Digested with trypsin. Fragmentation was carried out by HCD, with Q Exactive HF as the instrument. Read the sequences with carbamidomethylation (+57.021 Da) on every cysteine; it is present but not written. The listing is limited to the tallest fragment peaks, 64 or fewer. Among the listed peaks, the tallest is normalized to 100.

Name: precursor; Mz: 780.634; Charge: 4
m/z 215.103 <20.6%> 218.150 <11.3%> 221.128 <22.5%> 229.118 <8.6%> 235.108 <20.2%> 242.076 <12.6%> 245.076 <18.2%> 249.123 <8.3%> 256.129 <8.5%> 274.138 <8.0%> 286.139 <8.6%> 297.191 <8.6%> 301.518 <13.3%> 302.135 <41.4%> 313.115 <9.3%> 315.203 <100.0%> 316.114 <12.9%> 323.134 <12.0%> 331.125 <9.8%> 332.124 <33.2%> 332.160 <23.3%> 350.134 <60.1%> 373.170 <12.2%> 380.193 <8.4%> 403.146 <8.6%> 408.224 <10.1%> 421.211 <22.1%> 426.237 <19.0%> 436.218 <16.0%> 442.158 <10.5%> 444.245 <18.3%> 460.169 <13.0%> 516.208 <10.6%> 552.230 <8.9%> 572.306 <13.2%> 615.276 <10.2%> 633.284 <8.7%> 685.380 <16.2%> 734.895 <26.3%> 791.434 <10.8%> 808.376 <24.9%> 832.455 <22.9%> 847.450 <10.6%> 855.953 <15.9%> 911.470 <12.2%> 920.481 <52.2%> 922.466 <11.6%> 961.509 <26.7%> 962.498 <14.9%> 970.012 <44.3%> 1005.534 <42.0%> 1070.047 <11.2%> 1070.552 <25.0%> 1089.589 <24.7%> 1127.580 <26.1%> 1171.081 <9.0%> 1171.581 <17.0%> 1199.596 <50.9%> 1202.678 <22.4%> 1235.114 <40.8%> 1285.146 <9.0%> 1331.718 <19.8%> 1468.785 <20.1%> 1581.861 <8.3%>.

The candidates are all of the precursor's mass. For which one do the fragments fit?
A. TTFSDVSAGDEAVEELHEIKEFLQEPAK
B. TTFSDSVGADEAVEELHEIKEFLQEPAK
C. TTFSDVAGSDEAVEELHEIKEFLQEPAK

The peptide is TTFSDVAGSDEAVEELHEIKEFLQEPAK (C).

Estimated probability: 99%
Ions assigned: [(218.150, "y2 +AK"), (315.203, "y3 +P"), (444.245, "y4 +E"), (572.306, "y5 +Q"), (685.380, "y6 +L"), (832.455, "y7 +F"), (961.509, "y8 +E"), (1089.589, "y9 +K"), (1202.678, "y10 +I"), (1331.718, "y11 +E"), (1468.785, "y12 +H"), (734.895, "y12^2+"), (1581.861, "y13 +L"), (791.434, "y13^2+"), (855.953, "y14^2+ +E"), (920.481, "y15^2+ +E"), (970.012, "y16^2+ +V"), (1005.534, "y17^2+ +A"), (1070.047, "y18^2+ +E"), (1127.580, "y19^2+ +D"), (1171.081, "y20^2+ +S"), (1199.596, "y21^2+ +G"), (1235.114, "y22^2+ +A"), (552.230, "b5"), (297.191, "y3-H2O"), (426.237, "y4-H2O"), (408.224, "y7-NH3^2+"), (847.450, "y14-NH3^2+"), (911.470, "y15-H2O^2+"), (332.160, "b3-H2O"), (633.284, "b6-H2O"), (215.103, "internal DV"), (221.128, "internal TF-CO"), (229.118, "internal VE"), (235.108, "internal FS"), (245.076, "internal DE"), (249.123, "internal TF"), (286.139, "internal DVA"), (302.135, "internal SDV"), (316.114, "internal DEA"), (331.125, "internal AGSD"), (332.124, "internal FSD-H2O"), (350.134, "internal FSD"), (373.170, "internal SDVA"), (380.193, "internal ELH"), (403.146, "internal SDEA"), (1070.552, "y18^2+ iso1"), (1171.581, "y20^2+ iso1")]